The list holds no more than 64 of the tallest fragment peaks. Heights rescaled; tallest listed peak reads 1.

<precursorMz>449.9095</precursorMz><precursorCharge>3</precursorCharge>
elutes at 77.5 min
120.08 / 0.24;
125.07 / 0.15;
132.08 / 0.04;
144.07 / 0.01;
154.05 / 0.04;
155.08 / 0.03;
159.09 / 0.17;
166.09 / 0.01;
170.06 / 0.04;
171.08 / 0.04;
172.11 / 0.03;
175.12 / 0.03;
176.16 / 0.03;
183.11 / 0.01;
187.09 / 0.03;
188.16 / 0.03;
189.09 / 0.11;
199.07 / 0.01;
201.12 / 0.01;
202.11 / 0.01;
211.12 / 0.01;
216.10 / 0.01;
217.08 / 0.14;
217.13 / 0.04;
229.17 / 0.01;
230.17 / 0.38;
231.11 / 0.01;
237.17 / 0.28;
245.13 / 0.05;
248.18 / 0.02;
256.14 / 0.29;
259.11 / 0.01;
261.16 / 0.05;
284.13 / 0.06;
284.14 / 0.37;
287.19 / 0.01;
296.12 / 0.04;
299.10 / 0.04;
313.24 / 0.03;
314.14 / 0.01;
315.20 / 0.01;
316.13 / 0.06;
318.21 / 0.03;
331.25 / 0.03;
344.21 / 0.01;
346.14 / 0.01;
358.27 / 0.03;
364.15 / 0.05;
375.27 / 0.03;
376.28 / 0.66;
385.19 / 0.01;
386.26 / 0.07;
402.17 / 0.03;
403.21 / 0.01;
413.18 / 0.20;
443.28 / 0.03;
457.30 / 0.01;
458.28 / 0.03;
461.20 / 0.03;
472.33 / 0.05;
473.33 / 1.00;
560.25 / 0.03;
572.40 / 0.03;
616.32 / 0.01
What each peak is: 473.33 -> y2, 376.28 -> y1, 230.17 -> cleaved tag, 284.14 -> int. PW, 256.14 -> int. PW-CO, 237.17 -> y2++, 120.08 -> imm(F), 413.18 -> int. PWE, 159.09 -> imm(W), 217.08 -> b2, 189.09 -> a2, 316.13 -> int. WE, 245.13 -> int. FP, 364.15 -> b3, 217.13 -> int. FP-CO, 560.25 -> int. EFPW, 572.40 -> y3, 461.20 -> b4, 358.27 -> y1-H2O, 346.14 -> b3-H2O, 199.07 -> b2-H2O
Proposed sequence: SEFPWEVPK(+229.16)
Confidence: 99%
Modifications: a TMT 6/10/11-plex tag on K9 | Chemical formula: C62[13C]4H95N12[15N]O17 | Calculated monoisotopic mass: 1346.7073 Da | Explained intensity: 78% | Bond coverage: 6 of 8 | Source protein: S-adenosylmethionine synthase isoform type-1 (Mat1a, Q91X83) | Location: 384-392 | Protein's organism: Mus musculus | Neutral mass: 1346.707 Da | Residues whose order the peaks leave open: S1-E2, W5-E6

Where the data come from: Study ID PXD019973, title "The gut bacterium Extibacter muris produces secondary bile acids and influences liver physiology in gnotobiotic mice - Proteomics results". Species: Mus musculus. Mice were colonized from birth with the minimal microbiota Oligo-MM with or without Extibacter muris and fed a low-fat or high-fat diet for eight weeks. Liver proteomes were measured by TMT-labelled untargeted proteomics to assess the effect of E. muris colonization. Enzymatic digestion was performed using trypsin. The peptides were measured on Q Exactive HF.